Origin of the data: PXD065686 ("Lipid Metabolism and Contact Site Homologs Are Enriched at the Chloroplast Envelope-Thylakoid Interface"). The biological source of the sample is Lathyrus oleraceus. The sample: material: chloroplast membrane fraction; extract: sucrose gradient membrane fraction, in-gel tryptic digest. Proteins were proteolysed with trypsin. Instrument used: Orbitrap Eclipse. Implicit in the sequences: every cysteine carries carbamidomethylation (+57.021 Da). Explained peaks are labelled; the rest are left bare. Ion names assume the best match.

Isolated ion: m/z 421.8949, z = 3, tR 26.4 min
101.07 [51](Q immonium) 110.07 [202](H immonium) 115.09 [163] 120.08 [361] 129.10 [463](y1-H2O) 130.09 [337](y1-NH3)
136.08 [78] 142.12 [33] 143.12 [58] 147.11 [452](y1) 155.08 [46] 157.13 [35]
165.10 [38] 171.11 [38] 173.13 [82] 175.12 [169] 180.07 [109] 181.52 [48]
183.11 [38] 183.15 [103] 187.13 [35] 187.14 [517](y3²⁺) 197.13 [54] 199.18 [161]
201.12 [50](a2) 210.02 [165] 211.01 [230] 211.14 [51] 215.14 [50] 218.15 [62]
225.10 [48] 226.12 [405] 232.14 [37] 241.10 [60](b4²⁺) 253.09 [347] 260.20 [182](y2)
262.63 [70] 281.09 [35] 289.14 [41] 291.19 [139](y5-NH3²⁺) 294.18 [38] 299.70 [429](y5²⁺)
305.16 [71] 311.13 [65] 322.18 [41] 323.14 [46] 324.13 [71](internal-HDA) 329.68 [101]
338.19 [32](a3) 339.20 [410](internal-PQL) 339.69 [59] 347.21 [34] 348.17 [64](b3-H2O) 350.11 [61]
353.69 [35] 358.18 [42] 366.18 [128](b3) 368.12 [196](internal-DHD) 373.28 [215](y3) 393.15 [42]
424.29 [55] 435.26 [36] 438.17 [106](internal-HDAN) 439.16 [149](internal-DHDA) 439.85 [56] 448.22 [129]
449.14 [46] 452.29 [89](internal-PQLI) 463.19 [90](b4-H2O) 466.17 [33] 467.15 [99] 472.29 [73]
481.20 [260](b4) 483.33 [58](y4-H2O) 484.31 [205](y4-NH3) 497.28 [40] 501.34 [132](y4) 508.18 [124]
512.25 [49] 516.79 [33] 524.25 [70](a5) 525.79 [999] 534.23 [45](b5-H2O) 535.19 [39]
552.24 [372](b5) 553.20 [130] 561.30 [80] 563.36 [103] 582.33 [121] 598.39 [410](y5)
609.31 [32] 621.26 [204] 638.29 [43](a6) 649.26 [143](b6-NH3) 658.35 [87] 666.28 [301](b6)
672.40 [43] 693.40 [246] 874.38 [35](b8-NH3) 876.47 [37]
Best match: IDHDANPQLIK
Posterior probability: 99%
Next best: none close
Modified residues: none | Chemical formula: C55H90N16O18 | Theoretical neutral mass: 1262.6619 Da | Share of listed intensity explained: 49% | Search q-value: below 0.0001 | Source protein: Thioredoxin domain-containing protein (KIW84_066294, A0A9D5ABD9) | Taxon: Pisum sativum | Precursor neutral mass: 1262.663 Da | Order taken from the database: I1-H3